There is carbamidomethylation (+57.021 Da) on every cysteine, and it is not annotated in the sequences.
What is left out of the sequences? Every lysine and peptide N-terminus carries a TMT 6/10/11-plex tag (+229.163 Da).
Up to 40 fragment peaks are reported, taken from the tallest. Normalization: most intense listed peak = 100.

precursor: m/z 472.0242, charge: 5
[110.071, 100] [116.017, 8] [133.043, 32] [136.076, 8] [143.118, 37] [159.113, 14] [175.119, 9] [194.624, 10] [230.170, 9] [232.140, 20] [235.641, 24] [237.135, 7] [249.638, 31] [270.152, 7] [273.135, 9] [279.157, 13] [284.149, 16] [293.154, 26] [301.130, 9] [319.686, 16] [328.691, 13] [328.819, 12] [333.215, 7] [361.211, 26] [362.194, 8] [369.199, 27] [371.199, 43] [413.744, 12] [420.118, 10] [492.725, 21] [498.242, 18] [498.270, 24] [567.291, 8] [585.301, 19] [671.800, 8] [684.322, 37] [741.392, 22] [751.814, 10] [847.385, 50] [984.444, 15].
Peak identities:
mz,ion
110.07,immonium H
133.04,immonium C(cam)
136.08,immonium Y
175.12,y1
230.17,intact tag
232.14,y2
237.14,VH internal
249.64,b2++
273.14,HY-CO internal
284.15,b3-H2O++
293.15,b3++
301.13,HY internal
328.82,y7+++
333.22,a1
361.21,b1
362.19,b5-H2O++
369.20,y3
371.20,b5++
420.12,CGSD internal
492.73,y7++
498.24,y4
498.27,b2
567.29,b3-H2O
585.30,b3
671.80,y11++
684.32,y5
741.39,b5
751.81,y12++
847.39,y6
984.44,y7
Peptide call: MHSVGICGSDVHYWEHGR (firm)
Mass error: +0.3 ppm | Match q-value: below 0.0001 | Protein match: Sorbitol dehydrogenase (Sord, Q64442) | Precursor neutral mass: 2355.085 Da | Stretches of unproven order: V4-G5, G8-V11

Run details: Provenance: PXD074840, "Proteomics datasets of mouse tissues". In terms of species, the sample is from Mus musculus. Tissue lysis in RIPA, acetone precipitation, trypsin digestion, TMT11plex labelling, ZIC-HILIC glycopeptide enrichment; Vanquish Neo nanoLC, Orbitrap Exploris 240, DDA stepped HCD. The protein sample was treated with trypsin for digestion. Tandem mass spectra were obtained on Orbitrap Exploris 240 by means of HCD fragmentation.